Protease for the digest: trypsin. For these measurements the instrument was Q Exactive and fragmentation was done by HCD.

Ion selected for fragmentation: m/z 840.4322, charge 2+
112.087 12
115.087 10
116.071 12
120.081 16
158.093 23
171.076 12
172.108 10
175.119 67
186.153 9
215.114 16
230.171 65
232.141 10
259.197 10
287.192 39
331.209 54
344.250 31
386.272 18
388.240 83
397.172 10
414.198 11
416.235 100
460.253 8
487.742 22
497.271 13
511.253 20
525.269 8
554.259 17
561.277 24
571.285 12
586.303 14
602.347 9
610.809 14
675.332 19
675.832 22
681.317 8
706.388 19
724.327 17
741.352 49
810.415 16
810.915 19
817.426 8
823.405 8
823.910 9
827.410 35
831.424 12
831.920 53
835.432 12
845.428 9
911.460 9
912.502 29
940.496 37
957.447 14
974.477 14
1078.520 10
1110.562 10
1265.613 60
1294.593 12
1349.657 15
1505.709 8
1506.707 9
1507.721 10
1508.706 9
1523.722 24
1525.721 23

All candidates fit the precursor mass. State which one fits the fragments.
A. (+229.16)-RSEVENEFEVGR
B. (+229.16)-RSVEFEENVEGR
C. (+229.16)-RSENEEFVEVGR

The answer is (+229.16)-RSENEEFVEVGR, option C.

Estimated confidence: almost certain, 99%
Peak assignments:
* 112.09 = Imm-R-NH3
* 120.08 = Imm-F
* 158.09 = y1-NH3+
* 175.12 = y1+
* 215.11 = y2-NH3+
* 230.17 = tag ion
* 232.14 = y2+
* 331.21 = y3+
* 386.27 = b1+
* 460.25 = y4+
* 487.74 = b6++
* 561.28 = b7++
* 602.35 = b3+
* 610.81 = b8++
* 675.33 = b9++
* 675.83 = b9++ isotope
* 706.39 = y6+
* 817.43 = y7-H2O+
* 831.42 = p-H2O++
* 831.92 = p-NH3++
* 835.43 = y7+
* 845.43 = b5+
* 957.45 = b6-NH3+
* 974.48 = b6+
* 1078.52 = y9+
* 1294.59 = y11+
* 1349.66 = b9+